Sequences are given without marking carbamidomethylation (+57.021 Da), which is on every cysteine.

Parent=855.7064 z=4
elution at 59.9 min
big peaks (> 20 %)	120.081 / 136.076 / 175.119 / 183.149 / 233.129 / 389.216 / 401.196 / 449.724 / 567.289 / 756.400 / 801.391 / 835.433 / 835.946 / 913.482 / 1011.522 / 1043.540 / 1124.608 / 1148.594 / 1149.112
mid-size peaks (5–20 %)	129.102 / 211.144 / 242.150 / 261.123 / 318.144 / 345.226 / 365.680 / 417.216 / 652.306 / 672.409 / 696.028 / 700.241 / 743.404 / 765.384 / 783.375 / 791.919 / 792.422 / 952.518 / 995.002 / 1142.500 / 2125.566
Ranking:
* HTSGALYAPLLPLPYGVSAPGPGYAPLREEAVR, probability 90%
Modifications: none | Chemical formula: C158H243N41O44 | Bond coverage: 14 of 32
Identified fragments:
175.119 → y1 +R
345.226 → y3 +AV
756.400 → y14++
791.919 → y15++ +A
835.433 → y16++ +S
913.482 → y18++ +GV
995.002 → y19++ +Y
1043.540 → y20++ +P
696.028 → y20+++
1148.594 → y22++ +PL
567.289 → b6
365.680 → b7++ +Y
801.391 → b8 +A
401.196 → b8++
449.724 → b9++ +P
1011.522 → b10 +L
1124.608 → b11 +L
952.518 → y8-NH3
783.375 → b8-H2O
183.149 → internal PL-CO
211.144 → internal PL
233.129 → internal PY-CO
242.150 → internal GAL
261.123 → internal PY
318.144 → internal PYG
417.216 → internal PYGV
136.076 → imm. Y
792.422 → y15++ isotope

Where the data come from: Organism(s): Homo sapiens. Digestion enzyme: trypsin. Fragmentation mode: HCD.